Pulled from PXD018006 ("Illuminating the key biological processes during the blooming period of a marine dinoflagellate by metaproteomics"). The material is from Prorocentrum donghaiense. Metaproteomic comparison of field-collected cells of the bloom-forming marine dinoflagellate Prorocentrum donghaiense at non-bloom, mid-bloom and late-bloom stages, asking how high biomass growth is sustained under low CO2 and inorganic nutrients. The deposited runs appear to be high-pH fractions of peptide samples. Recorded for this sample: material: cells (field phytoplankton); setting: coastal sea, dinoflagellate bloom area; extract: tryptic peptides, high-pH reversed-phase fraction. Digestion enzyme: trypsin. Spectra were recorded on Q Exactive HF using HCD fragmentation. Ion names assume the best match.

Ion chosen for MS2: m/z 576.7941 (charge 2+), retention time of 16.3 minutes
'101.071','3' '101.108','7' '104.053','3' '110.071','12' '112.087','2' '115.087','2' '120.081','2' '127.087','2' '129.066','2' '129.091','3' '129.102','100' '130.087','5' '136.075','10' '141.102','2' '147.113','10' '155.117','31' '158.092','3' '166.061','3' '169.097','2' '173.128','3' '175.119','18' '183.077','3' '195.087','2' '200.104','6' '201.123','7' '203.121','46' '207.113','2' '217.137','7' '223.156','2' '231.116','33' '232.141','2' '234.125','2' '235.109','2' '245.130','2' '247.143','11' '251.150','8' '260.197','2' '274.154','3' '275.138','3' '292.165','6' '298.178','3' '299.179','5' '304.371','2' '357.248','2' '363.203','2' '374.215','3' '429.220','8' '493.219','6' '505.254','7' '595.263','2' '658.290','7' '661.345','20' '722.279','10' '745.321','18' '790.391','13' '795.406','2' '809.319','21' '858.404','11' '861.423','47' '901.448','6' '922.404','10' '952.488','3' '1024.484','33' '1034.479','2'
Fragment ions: 175.119 = y1+ | 374.215 = y3+ | 505.254 = y4+ | 661.345 = y6+ | 790.391 = y7+ | 861.423 = y8+ | 1024.484 = y9+ | 292.165 = b2+ | 363.203 = b3+ | 275.138 = b5++ | 158.092 = y1-NH3+ | 274.154 = b2-H2O+ | 101.108 = a1+ | 101.071 = Q immonium | 104.053 = M immonium | 112.087 = R-NH3 immonium | 136.075 = Y immonium
Best hit: KYAEGVMAQR
Assignment confidence: 99%
Chemical formula: C49H81N15O15S
Calculated mass: 1151.5757 Da
Precursor error: -1.8 ppm
Backbone bonds with an ion: 8 of 9
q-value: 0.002
Order not shown by the fragments: A8-Q9